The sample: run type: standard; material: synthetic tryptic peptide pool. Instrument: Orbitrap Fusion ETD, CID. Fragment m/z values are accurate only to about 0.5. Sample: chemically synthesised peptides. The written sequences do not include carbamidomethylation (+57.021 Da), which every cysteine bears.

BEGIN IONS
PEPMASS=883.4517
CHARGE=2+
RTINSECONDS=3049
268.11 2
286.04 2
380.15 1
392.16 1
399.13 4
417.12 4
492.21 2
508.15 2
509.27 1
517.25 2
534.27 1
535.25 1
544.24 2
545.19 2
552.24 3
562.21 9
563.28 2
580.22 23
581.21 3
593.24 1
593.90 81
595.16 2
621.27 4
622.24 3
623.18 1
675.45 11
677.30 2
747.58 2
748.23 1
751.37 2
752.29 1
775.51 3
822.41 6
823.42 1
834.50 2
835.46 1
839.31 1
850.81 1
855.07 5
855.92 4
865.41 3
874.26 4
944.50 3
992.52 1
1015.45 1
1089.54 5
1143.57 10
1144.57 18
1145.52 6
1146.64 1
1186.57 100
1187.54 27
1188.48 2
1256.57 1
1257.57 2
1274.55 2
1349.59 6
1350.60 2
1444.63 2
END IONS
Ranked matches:
1. DTSLYPPGIACVGIFR (confidence 99%)
Formula: C80H124N20O23S | Precursor mass error: +1.1 ppm | Bond coverage: 8 of 15 | Measured neutral mass: 1764.889 Da | Order not shown by the fragments: D1-T2, S3-L4, P7-I9, C11-V12, G13-I14, F15-R16
What each peak is: b4-H2O 399.13, b4 417.12, y4 492.21, y10++ 545.19, a5 552.24, b5-H2O 562.21, b5-H2O 13C 563.28, b5 580.22, b5 13C 581.21, y11++ 593.90, y12++ 675.45, y6 751.37, y6 13C 752.29, y14++ 775.51, y7 822.41, y7 13C 823.42, b9 944.50, b10 1015.45, y10 1089.54, y11 1186.57, y11 13C 1187.54, b12 1274.55, y12 1349.59, y12 13C 1350.60, b14 1444.63